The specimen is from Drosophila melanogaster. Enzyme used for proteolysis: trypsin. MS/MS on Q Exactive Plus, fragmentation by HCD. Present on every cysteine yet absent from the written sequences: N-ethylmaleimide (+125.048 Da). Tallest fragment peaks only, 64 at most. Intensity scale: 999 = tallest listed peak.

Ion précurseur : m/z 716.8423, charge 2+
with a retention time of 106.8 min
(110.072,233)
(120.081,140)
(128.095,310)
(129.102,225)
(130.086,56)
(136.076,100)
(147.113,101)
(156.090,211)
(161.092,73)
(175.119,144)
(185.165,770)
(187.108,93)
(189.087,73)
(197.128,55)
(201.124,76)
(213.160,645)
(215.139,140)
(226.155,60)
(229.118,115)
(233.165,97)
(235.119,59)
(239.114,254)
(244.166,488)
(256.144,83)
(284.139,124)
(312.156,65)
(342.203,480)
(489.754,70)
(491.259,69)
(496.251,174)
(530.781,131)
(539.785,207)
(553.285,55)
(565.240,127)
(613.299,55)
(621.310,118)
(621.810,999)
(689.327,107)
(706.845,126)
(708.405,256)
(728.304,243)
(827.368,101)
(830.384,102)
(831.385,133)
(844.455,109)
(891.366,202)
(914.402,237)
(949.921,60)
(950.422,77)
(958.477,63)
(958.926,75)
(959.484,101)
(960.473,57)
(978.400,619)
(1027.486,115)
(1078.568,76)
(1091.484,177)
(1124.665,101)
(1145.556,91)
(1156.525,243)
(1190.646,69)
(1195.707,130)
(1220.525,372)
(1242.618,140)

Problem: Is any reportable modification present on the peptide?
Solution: Yes, record oxidation on M9.

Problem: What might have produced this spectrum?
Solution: {"IVEISYYNM[Oxidation]ER": "99%"}

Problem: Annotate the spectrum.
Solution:
| m/z | ion |
|---|---|
| 136.08 | immonium Y |
| 175.12 | y1 |
| 185.17 | a2 |
| 213.16 | b2 |
| 342.20 | b3 |
| 565.24 | y4 |
| 728.30 | y5 |
| 827.37 | y6-CH4SO |
| 891.37 | y6 |
| 914.40 | y7-CH4SO |
| 978.40 | y7 |
| 1027.49 | y8-CH4SO |
| 1091.48 | y8 |
| 1156.53 | y9-CH4SO |
| 1220.53 | y9 |

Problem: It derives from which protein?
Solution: LD29171p (Sec71, Q9VJW1), residues 1029 to 1039.

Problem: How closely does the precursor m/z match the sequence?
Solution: Expected m/z 716.8425; deviation -0.3 ppm.